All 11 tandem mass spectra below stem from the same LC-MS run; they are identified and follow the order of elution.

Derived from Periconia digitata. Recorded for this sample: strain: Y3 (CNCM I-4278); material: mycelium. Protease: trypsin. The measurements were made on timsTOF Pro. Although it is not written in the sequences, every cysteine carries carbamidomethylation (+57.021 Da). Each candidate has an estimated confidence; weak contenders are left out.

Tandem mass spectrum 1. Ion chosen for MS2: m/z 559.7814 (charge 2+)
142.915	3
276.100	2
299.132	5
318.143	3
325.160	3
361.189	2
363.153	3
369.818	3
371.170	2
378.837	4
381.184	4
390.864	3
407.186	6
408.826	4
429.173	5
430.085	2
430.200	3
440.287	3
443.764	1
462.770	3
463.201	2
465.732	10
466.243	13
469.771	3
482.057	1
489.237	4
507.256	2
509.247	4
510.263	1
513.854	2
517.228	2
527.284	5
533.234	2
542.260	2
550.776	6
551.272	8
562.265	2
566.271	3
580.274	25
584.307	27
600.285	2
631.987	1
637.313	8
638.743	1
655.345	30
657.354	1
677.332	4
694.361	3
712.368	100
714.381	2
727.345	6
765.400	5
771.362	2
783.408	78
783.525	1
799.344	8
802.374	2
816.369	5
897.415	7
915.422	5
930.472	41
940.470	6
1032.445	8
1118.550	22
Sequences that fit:
1) STFAGAGSHVGK - 0.99
Molecular formula: C48H75N15O16 | Backbone bonds with an ion: 8 of 11 | Protein: Alpha-glucosidase (PDIGIT_LOCUS14436, A0A9W4XZ35) | Position in protein: 568-579 | Neutral mass: 1117.548 Da | Order not fixed by the main ion series: S1-T2, S8-H9, G11-K12
Peak annotations: 527.284: y5 | 584.307: y6 +G | 655.345: y7 +A | 712.368: y8 +G | 783.408: y9 +A | 930.472: y10 +F | 465.732: y10 2+ | 407.186: b4 | 816.369: b9 | 915.422: b10 +V | 510.263: y5-NH3 | 694.361: y8-H2O | 765.400: y9-H2O | 507.256: y11-H2O 2+ | 318.143: b3-H2O | 517.228: b6-H2O | 897.415: b10-H2O | 550.776: p-H2O 2+ | 551.272: p-NH3 2+ | 1118.550: p | 381.184: internal-GSHV

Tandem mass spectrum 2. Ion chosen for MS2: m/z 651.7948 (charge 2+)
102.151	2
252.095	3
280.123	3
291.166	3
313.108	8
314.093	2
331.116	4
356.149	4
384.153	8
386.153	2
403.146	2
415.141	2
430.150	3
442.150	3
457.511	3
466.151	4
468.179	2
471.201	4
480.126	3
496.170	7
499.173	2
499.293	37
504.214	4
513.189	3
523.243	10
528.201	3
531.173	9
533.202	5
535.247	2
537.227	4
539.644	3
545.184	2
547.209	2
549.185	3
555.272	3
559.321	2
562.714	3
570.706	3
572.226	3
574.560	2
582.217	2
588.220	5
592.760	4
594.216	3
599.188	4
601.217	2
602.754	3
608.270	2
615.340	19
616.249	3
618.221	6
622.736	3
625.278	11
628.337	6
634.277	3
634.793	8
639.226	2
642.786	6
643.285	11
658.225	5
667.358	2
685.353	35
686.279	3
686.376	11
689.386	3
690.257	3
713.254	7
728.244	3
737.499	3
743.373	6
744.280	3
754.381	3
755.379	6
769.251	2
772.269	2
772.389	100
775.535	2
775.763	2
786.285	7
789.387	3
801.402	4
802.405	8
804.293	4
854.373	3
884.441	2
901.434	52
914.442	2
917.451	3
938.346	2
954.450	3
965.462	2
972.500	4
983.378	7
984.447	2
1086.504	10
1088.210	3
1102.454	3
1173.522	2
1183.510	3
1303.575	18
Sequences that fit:
1) ESNAESGEPINR - 0.99
Molecular formula: C51H83N17O23 | Backbone bonds with an ion: 8 of 11 | Protein: Importin subunit alpha (PDIGIT_LOCUS14396, A0A9W4UVN4) | Position in protein: 457-468 | Neutral mass: 1301.575 Da | Order not fixed by the main ion series: P9-R12
Peak annotations: 499.293: y4 | 628.337: y5 +E | 685.353: y6 +G | 772.389: y7 +S | 901.434: y8 +E | 1086.504: y10 +NA | 1173.522: y11 +S | 331.116: b3 +ESN | 618.221: b6 +AES | 804.293: b8 +GE | 754.381: y7-H2O | 954.450: y9-H2O | 535.247: y10-NH3 2+ | 313.108: b3-H2O | 314.093: b3-NH3 | 384.153: b4-H2O | 513.189: b5-H2O | 658.225: b7-NH3 | 786.285: b8-H2O | 642.786: p-H2O 2+ | 643.285: p-NH3 2+

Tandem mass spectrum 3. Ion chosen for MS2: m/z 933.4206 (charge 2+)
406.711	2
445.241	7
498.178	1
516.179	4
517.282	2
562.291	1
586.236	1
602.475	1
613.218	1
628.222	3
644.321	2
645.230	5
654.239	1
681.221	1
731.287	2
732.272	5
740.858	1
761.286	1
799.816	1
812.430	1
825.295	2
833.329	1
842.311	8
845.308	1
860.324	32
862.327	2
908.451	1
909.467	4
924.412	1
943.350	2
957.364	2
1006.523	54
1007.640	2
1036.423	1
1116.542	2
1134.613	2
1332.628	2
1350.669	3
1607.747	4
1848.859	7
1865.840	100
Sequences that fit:
1) EEEQESQPPPAQAPSGGK - 0.90
Molecular formula: C77H120N22O32 | Backbone bonds with an ion: 9 of 17 | Protein: Eukaryotic translation initiation factor 3 subunit A (TIF32, A0A9W4UKF9) | Position in protein: 1056-1073 | Neutral mass: 1864.827 Da | Order not fixed by the main ion series: E3-Q4, P10-A11, Q12-A13, P14-K18
Peak annotations: 445.241: y5 | 644.321: y7 +QA | 812.430: y9 +PA | 406.711: y9 2+ | 909.467: y10 +P | 1006.523: y11 +P | 1350.669: y14 +ESQ | 1607.747: y16 +EQ | 516.179: b4 | 645.230: b5 +E | 732.272: b6 +S | 860.324: b7 +Q | 957.364: b8 +P | 1332.628: y14-H2O | 498.178: b4-H2O | 628.222: b5-NH3 | 842.311: b7-H2O | 1036.423: b9-H2O | 924.412: p-H2O 2+ | 1865.840: p | 562.291: internal-PPPAQA

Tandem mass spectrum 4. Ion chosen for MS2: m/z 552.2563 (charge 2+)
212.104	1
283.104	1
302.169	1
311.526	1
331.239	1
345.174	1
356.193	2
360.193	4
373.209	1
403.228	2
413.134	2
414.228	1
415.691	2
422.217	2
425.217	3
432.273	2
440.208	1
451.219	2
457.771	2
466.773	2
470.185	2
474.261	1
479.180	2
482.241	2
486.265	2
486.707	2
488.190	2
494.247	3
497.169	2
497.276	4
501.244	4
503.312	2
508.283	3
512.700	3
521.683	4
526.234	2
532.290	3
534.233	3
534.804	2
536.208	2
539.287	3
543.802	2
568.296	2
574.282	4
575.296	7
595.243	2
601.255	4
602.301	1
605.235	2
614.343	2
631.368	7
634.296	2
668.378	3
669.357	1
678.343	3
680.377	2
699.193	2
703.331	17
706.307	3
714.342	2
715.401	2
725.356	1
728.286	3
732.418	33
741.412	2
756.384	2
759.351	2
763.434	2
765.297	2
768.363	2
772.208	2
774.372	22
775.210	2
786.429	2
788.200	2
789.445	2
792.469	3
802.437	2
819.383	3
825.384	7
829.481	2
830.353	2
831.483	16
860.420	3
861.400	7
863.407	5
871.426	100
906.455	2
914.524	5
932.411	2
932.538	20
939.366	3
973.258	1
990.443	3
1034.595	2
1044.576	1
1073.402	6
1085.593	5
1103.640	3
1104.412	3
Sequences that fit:
1) TMPAEDVNAR - 0.90
Molecular formula: C44H74N14O17S | Backbone bonds with an ion: 4 of 9 | Protein: Uncharacterized protein (PDIGIT_LOCUS11832, A0A9W4UNT5) | Position in protein: 118-127 | Neutral mass: 1102.498 Da | Order not fixed by the main ion series: T1-M2, E5-V7, N8-R10
Peak annotations: 360.193: y3 +NAR | 703.331: y6 +EDV | 774.372: y7 +A | 871.426: y8 +P

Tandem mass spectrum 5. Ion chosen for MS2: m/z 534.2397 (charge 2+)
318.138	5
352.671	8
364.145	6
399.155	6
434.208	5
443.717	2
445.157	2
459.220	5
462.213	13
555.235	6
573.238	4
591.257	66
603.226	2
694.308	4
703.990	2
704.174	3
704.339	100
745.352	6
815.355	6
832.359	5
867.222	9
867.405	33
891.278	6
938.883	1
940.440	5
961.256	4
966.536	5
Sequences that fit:
1) EAYLEEDAK - 0.99
Molecular formula: C46H70N10O19 | Backbone bonds with an ion: 4 of 8 | Protein: mRNA decay factor PAT1 domain-containing protein (PDIGIT_LOCUS1906, A0A9W4XQF4) | Position in protein: 374-382 | Neutral mass: 1066.465 Da | Order not fixed by the main ion series: E1-A2, E6-K9
Peak annotations: 462.213: y4 | 591.257: y5 +E | 704.339: y6 +L | 352.671: y6 2+ | 867.405: y7 +Y | 434.208: y7 2+ | 364.145: b3 +EAY | 573.238: y5-H2O | 459.220: b4-H2O

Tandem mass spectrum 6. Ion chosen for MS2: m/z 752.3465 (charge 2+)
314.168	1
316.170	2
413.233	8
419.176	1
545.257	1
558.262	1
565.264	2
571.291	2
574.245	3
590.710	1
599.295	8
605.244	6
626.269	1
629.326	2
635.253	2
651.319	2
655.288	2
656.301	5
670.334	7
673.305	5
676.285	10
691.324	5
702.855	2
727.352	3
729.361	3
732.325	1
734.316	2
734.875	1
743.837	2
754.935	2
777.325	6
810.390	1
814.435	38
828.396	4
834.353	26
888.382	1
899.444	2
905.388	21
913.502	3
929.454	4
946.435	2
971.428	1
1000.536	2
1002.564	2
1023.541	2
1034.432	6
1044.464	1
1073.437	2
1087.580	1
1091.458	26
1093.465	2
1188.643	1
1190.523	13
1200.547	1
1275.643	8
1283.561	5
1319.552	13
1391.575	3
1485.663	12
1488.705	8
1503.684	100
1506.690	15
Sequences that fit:
1) LAEVGEAGTAADDER - 0.99
Molecular formula: C60H98N18O27 | Backbone bonds with an ion: 10 of 14 | Protein: Peroxin/Ferlin domain-containing protein (PDIGIT_LOCUS6566, A0A9W4UDT7) | Position in protein: 316-330 | Neutral mass: 1502.678 Da | Order not fixed by the main ion series: L1-A2, A11-D13, E14-R15
Peak annotations: 605.244: y5 | 676.285: y6 +A | 777.325: y7 +T | 834.353: y8 +G | 905.388: y9 +A | 1034.432: y10 +E | 1091.458: y11 +G | 1190.523: y12 +V | 1319.552: y13 +E | 314.168: b3 +LAE | 413.233: b4 +V | 599.295: b6 +GE | 670.334: b7 +A | 727.352: b8 +G | 828.396: b9 +T | 899.444: b10 +A | 1200.547: b13 +ADD | 888.382: y9-NH3 | 1073.437: y11-H2O | 810.390: b9-H2O | 743.837: p-NH3 2+ | 1503.684: p

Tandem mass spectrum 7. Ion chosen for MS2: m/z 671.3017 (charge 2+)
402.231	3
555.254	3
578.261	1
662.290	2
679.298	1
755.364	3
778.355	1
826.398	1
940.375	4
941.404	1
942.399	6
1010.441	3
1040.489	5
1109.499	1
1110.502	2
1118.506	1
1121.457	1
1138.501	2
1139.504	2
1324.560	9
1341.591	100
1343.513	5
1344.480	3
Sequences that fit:
1) WDVDAHTDPTGK - 0.90
Molecular formula: C58H84N16O21 | Backbone bonds with an ion: 5 of 11 | Protein: Polyketide synthase (PDIGIT_LOCUS13722, A0A9W4USX0) | Position in protein: 415-426 | Neutral mass: 1340.589 Da | Order not fixed by the main ion series: V3-D4, H6-D8, P9-K12
Peak annotations: 402.231: y4 | 755.364: y7 +HTD | 826.398: y8 +A | 1040.489: y10 +VD | 578.261: y11 2+ +D | 940.375: b8 | 1138.501: y11-NH3 | 662.290: p-H2O 2+ | 1341.591: p | 1139.504: y11-NH3 isotope

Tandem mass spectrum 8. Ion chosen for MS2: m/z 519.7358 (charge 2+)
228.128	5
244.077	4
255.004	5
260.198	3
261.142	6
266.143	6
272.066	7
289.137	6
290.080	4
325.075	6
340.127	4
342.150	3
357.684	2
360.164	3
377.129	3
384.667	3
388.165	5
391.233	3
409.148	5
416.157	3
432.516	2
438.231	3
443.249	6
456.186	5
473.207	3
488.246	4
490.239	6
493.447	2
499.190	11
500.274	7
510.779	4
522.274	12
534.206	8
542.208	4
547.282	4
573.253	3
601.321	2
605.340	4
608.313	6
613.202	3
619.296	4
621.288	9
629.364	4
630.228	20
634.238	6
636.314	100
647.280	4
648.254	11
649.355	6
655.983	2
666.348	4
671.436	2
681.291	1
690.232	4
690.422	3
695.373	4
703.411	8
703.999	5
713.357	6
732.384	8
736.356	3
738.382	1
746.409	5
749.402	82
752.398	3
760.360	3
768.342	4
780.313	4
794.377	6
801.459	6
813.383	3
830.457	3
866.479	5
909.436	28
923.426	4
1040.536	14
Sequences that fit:
1) ECINMMIK - 0.99
Molecular formula: C42H75N11O13S3 | Backbone bonds with an ion: 6 of 7 | Protein: Tryptophan--tRNA ligase, cytoplasmic (PDIGIT_LOCUS7219, A0A9W4UDV2) | Position in protein: 398-405 | Neutral mass: 1037.457 Da | Order not fixed by the main ion series: I7-K8
Peak annotations: 260.198: y2 +IK | 391.233: y3 +M | 522.274: y4 +M | 636.314: y5 +N | 749.402: y6 +I | 909.436: y7 +C | 290.080: b2 +EC | 648.254: b5 +INM | 619.296: y5-NH3 | 732.384: y6-NH3 | 272.066: b2-H2O | 499.190: b4-H2O | 630.228: b5-H2O | 377.129: internal-NMM | 388.165: internal-CIN

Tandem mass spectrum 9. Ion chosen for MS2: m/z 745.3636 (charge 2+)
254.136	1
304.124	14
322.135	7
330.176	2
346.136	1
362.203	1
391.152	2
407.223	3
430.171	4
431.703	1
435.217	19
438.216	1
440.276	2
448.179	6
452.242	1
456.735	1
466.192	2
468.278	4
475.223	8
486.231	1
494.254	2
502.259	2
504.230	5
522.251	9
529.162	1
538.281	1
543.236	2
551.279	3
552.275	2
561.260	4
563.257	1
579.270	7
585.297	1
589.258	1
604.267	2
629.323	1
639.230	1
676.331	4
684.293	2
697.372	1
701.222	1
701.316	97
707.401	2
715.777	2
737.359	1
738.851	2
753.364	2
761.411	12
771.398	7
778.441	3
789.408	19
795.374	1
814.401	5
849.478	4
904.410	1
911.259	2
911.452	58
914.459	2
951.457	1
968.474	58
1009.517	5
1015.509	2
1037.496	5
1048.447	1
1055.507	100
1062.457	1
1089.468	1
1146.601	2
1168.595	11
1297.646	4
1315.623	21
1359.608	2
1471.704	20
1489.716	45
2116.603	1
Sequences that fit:
1) SSFISGPIPEGNER - 0.99
Molecular formula: C64H100N18O23 | Backbone bonds with an ion: 9 of 13 | Protein: Uncharacterized protein (PDIGIT_LOCUS13406, A0A9W4UQ28) | Position in protein: 149-162 | Neutral mass: 1488.713 Da | Order not fixed by the main ion series: S1-F3, G11-E13
Peak annotations: 475.223: y4 | 604.267: y5 +E | 701.316: y6 +P | 814.401: y7 +I | 911.452: y8 +P | 968.474: y9 +G | 1055.507: y10 +S | 1168.595: y11 +I | 322.135: b3 +SSF | 435.217: b4 +I | 522.251: b5 +S | 579.270: b6 +G | 676.331: b7 +P | 789.408: b8 +I | 1015.509: b10 +PE | 1315.623: b13 +GNE | 684.293: y6-NH3 | 951.457: y9-NH3 | 1037.496: y10-H2O | 1297.646: y12-H2O | 304.124: b3-H2O | 561.260: b6-H2O | 771.398: b8-H2O | 551.279: a6 | 761.411: a8 | 1489.716: p

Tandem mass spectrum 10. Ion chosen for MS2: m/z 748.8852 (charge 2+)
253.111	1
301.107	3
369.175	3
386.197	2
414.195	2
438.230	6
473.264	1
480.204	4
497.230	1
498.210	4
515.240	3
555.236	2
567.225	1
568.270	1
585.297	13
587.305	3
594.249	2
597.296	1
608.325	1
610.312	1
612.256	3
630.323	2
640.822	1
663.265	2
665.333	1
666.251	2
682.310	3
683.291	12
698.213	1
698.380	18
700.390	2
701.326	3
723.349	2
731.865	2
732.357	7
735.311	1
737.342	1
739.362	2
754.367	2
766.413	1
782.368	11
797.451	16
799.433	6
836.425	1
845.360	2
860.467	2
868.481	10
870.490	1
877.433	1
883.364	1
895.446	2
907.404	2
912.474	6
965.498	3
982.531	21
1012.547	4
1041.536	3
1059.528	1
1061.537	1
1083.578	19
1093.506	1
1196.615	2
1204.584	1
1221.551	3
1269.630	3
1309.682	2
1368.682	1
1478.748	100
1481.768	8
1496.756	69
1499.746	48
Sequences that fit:
1) QGDLTNAVLFYQK - 0.99
Molecular formula: C68H105N17O21 | Backbone bonds with an ion: 9 of 12 | Protein: STI1 domain-containing protein (PDIGIT_LOCUS7499, A0A9W4UFL4) | Position in protein: 344-356 | Neutral mass: 1495.756 Da | Order not fixed by the main ion series: G2-D3, Y11-K13
Peak annotations: 438.230: y3 +YQK | 585.297: y4 +F | 698.380: y5 +L | 797.451: y6 +V | 868.481: y7 +A | 982.531: y8 +N | 1083.578: y9 +T | 1368.682: y12 +GDL | 301.107: b3 +QGD | 414.195: b4 +L | 515.240: b5 +T | 912.474: b9 | 1059.528: b10 +F | 568.270: y4-NH3 | 965.498: y8-NH3 | 497.230: b5-H2O | 498.210: b5-NH3 | 612.256: b6-NH3 | 682.310: b7-H2O | 683.291: b7-NH3 | 782.368: b8-NH3 | 895.446: b9-NH3 | 1041.536: b10-H2O | 1204.584: b11-H2O | 386.197: a4 | 1496.756: p

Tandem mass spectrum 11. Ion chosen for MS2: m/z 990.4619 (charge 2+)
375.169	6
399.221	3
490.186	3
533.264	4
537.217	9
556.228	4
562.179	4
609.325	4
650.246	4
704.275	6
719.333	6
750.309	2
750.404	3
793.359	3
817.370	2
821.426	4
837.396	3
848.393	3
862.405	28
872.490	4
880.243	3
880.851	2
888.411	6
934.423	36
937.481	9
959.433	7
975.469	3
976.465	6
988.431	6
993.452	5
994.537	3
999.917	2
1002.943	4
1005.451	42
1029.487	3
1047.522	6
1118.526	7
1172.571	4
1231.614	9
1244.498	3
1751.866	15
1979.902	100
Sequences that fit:
1) ANAYDDVLIASQDAADATR - 0.90
Molecular formula: C82H130N24O33 | Backbone bonds with an ion: 7 of 18 | Protein: Signal recognition particle subunit SRP68 (PDIGIT_LOCUS381, A0A9W4U389) | Position in protein: 302-320 | Neutral mass: 1978.909 Da | Order not fixed by the main ion series: A1-D6, S11-Q12, D13-A14, A15-R19
Peak annotations: 533.264: y5 | 719.333: y7 +DA | 934.423: y9 +SQ | 1005.451: y10 +A | 1118.526: y11 +I | 1231.614: y12 +L | 650.246: b6 | 862.405: b8 +VL | 975.469: b9 +I | 988.431: y10-NH3 | 1029.487: b10-NH3